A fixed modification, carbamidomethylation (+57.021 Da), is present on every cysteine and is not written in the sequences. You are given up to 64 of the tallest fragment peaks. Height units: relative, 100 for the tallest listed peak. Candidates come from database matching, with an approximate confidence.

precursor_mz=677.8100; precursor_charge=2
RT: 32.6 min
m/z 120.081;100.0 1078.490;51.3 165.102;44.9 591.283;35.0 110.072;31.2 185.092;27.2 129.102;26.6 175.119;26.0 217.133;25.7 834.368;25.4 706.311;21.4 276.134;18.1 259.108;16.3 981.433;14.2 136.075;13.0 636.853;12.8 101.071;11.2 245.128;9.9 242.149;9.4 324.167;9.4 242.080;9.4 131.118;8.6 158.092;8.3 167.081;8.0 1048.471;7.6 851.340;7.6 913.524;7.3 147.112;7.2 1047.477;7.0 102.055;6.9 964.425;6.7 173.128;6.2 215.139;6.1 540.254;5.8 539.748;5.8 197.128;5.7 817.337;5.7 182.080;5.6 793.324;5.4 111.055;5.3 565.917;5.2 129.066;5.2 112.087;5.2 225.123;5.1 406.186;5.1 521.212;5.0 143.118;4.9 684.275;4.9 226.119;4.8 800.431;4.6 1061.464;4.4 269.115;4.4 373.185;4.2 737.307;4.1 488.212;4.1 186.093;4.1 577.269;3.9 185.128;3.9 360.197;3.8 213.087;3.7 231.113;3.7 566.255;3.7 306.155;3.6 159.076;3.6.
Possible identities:
1) FQPFQDGSSGQR via the M+1 peak (90%)
Modified residues: none
Elemental formula: C58H84N18O20
Calculated monoisotopic mass: 1352.6109 Da
From protein: MMS19 nucleotide excision repair protein homolog (MMS19, Q96T76)
Observed mass: 1353.605 Da (M+1 peak)
Residues the ladder does not order: F1-Q2, G7-S9, G10-Q11
Fragment annotation: Imm-Q (101.071), Imm-R-NH3 (112.087), Imm-F (120.081), y1-NH3 (158.092), y1 (175.119), PF-CO internal (217.133), QP internal (226.119), PF internal (245.128), b2-NH3 (259.108), b2 (276.134), y3 (360.197), b3 (373.185), PFQD internal (488.212), y10++ (539.748), y10++ 13C (540.254), y6 (591.283), y7 (706.311), y8-NH3 (817.337), y8 (834.368), y9 (981.433), y10-NH3 (1061.464), y10 (1078.490)

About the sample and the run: Taxonomy: Homo sapiens. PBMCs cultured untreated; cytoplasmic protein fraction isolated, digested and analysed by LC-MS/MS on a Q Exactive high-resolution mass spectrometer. The sample: material: peripheral blood mononuclear cells; treatment: untreated control; extract: cytoplasmic proteins; method: LC-MS/MS, Q Exactive. The proteins were cleaved with trypsin. Fragmentation mode: HCD.